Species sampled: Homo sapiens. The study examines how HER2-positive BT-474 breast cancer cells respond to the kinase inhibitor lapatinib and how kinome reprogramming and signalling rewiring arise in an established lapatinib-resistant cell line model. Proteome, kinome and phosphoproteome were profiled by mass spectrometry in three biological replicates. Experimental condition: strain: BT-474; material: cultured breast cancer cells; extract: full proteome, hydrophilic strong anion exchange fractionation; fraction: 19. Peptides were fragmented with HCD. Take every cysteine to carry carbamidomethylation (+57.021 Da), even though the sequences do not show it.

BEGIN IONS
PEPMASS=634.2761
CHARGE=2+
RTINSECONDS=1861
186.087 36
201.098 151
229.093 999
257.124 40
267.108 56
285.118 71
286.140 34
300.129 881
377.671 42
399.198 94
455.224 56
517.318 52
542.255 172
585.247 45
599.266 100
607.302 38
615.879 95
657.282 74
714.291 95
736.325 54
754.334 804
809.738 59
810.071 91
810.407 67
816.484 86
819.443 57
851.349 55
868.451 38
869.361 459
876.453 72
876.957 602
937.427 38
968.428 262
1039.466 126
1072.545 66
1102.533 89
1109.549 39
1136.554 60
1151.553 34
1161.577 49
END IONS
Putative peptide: (carb)-GGAAVDPDSGLEH
Match confidence: 0.99
Competing matches: nothing close
Source protein: Poly [ADP-ribose] polymerase 1 (PARP1, P09874); Protein's organism: Homo sapiens; Observed mass: 1266.538 Da
Annotation: {"b3+": 229.093, "b4+": 300.129, "y7+": 754.334, "y8+": 869.361, "y9+": 968.428, "y5+": 542.255, "a3+": 201.098, "y10+": 1039.466, "internal PDSGLE": 599.266, "b5+": 399.198, "y6+": 657.282, "y2+": 285.118, "y4+": 455.224, "y2-H2O+": 267.108, "y8-H2O+": 851.349, "y7-H2O+": 736.325, "y7++": 377.671, "internal AVD": 286.140}